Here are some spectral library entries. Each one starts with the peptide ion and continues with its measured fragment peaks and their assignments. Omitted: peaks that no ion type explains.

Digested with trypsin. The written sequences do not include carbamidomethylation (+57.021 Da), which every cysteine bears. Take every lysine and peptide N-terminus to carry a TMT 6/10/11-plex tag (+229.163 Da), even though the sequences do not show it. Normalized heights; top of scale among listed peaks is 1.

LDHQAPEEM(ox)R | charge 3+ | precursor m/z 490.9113
110.071 <0.71> immonium H; 112.087 <0.05> immonium R-NH3; 158.092 <0.09> y1-NH3; 175.119 <0.26> y1; 199.107 <0.07> int. PE-CO; 227.102 <0.10> int. PE; 230.170 <0.28> tag ion; 258.155 <0.22> y2-CH4SO; 298.173 <0.15> b3 2+; 307.149 <0.07> y5-CH4SO 2+
339.148 <0.07> y5 2+; 343.253 <0.06> b1; 353.197 <0.06> b4-H2O 2+; 356.144 <0.06> int. PEE; 362.202 <0.35> b4 2+; 387.197 <0.12> y3-CH4SO; 397.721 <0.04> b5 2+; 458.280 <1.00> b2; 516.240 <0.08> y4-CH4SO; 567.344 <0.16> a3
577.327 <0.05> b3-H2O; 595.338 <0.53> b3; 613.293 <0.75> y5-CH4SO; 677.292 <0.10> y5; 684.329 <0.21> y6-CH4SO; 723.398 <0.06> b4
Reliability: 99%

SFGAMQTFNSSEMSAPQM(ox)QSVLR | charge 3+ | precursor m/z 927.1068
120.081 <0.58> immonium F; 175.119 <0.26> y1; 199.071 <0.06> int. SE-H2O; 202.082 <0.16> int. NS; 217.081 <0.06> int. SE; 221.128 <0.10> int. TF-CO; 226.118 <0.20> int. PQ; 230.170 <0.09> tag ion; 249.123 <0.07> int. TF; 260.106 <0.07> int. MQ
262.118 <0.10> int. FN; 288.202 <0.16> y2; 317.202 <0.11> b1; 349.150 <0.04> int. FNS; 363.166 <0.05> int. TFN; 373.153 <0.07> int. PQM(ox); 387.271 <0.05> y3; 455.758 <0.06> y8-CH4SO 2+; 464.271 <0.08> b2; 474.303 <0.12> y4
487.757 <0.16> y8 2+; 521.291 <0.18> b3; 564.333 <0.15> a4; 592.328 <0.97> b4; 602.362 <0.12> y5; 685.398 <0.14> y6-CH4SO; 695.375 <0.09> a5; 723.368 <0.62> b5; 749.399 <0.08> y6; 813.456 <0.10> y7-CH4SO
823.431 <0.10> a6; 851.426 <0.55> b6; 910.508 <1.00> y8-CH4SO; 924.476 <0.05> a7; 934.463 <0.20> b7-H2O; 952.474 <0.30> b7; 974.506 <0.27> y8; 981.545 <0.18> y9-CH4SO; 1045.544 <0.06> y9; 1068.577 <0.26> y10-CH4SO
1081.531 <0.06> b8-H2O; 1099.539 <0.09> b8; 1132.577 <0.05> y10; 1133.579 <0.05> y10 isotope; 1199.618 <0.12> y11-CH4SO; 1213.586 <0.07> b9
Reliability: 99%

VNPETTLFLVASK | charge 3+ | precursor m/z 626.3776
120.081 <0.79> immonium F; 171.113 <0.05> int. VA; 230.169 <0.78> tag ion; 233.164 <0.12> int. LF-CO; 261.159 <0.11> int. LF; 329.237 <0.08> b1; 376.274 <0.81> y1; 443.280 <0.53> b2; 463.306 <0.81> y2; 534.343 <1.00> y3
615.401 <0.05> y4-H2O; 633.411 <0.57> y4; 669.375 <0.18> b4; 709.406 <0.05> y11-NH3 2+; 746.495 <0.15> y5; 752.409 <0.15> b5-H2O; 770.423 <0.12> b5; 853.458 <0.49> b6-H2O; 871.469 <0.51> b6; 893.563 <0.08> y6
966.545 <0.07> b7-H2O; 984.552 <0.35> b7; 1131.622 <0.18> b8
Reliability: 99%

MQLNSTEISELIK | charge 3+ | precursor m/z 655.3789
171.076 <0.04> int. ST-H2O; 183.112 <0.05> int. IS-H2O; 189.086 <0.05> int. ST; 199.071 <0.05> int. SE-H2O; 201.123 <0.04> int. IS; 213.086 <0.04> int. TE-H2O; 217.081 <0.13> int. SE; 228.133 <0.04> int. LN; 230.169 <0.29> tag ion; 231.097 <0.04> int. TE
312.154 <0.07> int. EIS-H2O; 330.165 <0.06> int. EIS; 359.247 <0.03> y1-NH3; 361.209 <0.10> b1; 376.274 <1.00> y1; 489.268 <0.33> b2; 489.358 <0.87> y2; 574.356 <0.05> a3; 602.352 <0.28> b3; 602.441 <0.36> y3
713.474 <0.03> y4-H2O; 716.393 <0.33> b4; 731.484 <0.15> y4; 775.427 <0.03> a5; 785.413 <0.08> b5-H2O; 803.424 <0.17> b5; 818.515 <0.25> y5; 876.478 <0.04> a6; 886.462 <0.14> b6-H2O; 904.472 <0.14> b6
931.597 <0.04> y6; 1005.519 <0.07> a7; 1015.502 <0.05> b7-H2O; 1033.514 <0.41> b7; 1146.596 <0.03> b8
Reliability: 99%